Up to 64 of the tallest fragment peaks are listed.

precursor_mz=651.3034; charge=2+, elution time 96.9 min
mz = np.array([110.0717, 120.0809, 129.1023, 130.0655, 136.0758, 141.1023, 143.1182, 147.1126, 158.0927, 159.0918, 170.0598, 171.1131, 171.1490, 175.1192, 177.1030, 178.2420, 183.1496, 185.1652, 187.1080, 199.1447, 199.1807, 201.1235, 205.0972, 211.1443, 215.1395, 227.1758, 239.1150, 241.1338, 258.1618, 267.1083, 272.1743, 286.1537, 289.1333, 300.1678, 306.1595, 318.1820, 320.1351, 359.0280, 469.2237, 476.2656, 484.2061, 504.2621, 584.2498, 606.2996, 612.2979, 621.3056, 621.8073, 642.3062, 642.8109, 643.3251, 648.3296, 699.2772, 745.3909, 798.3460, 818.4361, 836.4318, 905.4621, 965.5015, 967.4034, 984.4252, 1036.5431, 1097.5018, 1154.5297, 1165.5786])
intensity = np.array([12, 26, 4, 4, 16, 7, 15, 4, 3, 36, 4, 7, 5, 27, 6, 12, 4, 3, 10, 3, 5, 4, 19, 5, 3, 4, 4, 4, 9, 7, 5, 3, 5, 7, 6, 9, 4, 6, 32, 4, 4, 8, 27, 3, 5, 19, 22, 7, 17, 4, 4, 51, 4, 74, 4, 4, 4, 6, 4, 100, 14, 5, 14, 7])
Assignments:
175.1192 → y1+
306.1595 → y2+
469.2237 → y3+
584.2498 → y4+
699.2772 → y5+
798.3460 → y6+
984.4252 → y7+
1097.5018 → y8+
1154.5297 → y9+
205.0972 → b2+
318.1820 → b3+
504.2621 → b4+
158.0927 → y1-NH3+
289.1333 → y2-NH3+
967.4034 → y7-NH3+
484.2061 → y7-NH3++
300.1678 → b3-H2O+
177.1030 → a2+
476.2656 → a4+
143.1182 → int(GI-CO)
171.1131 → int(GI)
258.1618 → int(WV-CO)
286.1537 → int(WV)
120.0809 → immonium F
136.0758 → immonium Y
159.0918 → immonium W
Peptide matches:
1. FGIWVDDYMR: almost certain, 99%
Modified residues: none
Monoisotopic mass: 1300.5910 Da
Share of listed intensity explained: 68%
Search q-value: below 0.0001
Protein: FAD-dependent pyridine nucleotide-disulfide oxidoreductase (Moth_1431, Q2RIJ6)
Location: 257-266
Stretches of unproven order: none

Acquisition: The sample derives from Moorella thermoacetica ATCC 39073. Recorded for this sample: strain: ATCC 39073. The digestion used trypsin. Setup: Orbitrap Fusion Lumos, HCD.